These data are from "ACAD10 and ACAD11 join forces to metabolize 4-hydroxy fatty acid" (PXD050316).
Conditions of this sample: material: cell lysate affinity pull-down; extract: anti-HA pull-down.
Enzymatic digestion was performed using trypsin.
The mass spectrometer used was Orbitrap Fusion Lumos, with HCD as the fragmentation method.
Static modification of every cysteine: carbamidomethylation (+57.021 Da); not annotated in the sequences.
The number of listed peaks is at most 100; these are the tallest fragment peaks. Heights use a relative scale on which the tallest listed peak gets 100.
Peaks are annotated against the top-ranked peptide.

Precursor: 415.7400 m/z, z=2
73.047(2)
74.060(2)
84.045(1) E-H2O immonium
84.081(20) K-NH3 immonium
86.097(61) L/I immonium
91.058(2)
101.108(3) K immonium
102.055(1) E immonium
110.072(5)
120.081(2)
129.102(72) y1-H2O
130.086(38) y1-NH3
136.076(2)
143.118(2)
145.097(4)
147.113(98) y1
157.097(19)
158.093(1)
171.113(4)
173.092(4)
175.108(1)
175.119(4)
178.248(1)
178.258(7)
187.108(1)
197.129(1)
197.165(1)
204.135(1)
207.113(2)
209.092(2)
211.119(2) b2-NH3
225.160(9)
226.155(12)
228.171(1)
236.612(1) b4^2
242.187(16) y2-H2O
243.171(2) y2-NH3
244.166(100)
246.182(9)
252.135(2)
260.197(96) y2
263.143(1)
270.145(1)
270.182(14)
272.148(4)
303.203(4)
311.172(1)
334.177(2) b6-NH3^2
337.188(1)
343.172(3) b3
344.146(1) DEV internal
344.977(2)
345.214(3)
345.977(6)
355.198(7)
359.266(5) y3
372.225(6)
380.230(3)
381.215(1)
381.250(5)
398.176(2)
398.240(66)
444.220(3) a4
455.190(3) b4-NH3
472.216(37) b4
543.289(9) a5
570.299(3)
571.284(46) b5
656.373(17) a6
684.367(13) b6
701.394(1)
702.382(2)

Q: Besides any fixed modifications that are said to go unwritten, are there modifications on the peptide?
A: None.

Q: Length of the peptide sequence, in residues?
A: Peptide length = 7 residues.

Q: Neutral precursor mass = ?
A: 829.465 Da, obtained as 2 × (m/z − 1.00728).

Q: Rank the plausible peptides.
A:
#1 ARDEVIK (confidence 0.95)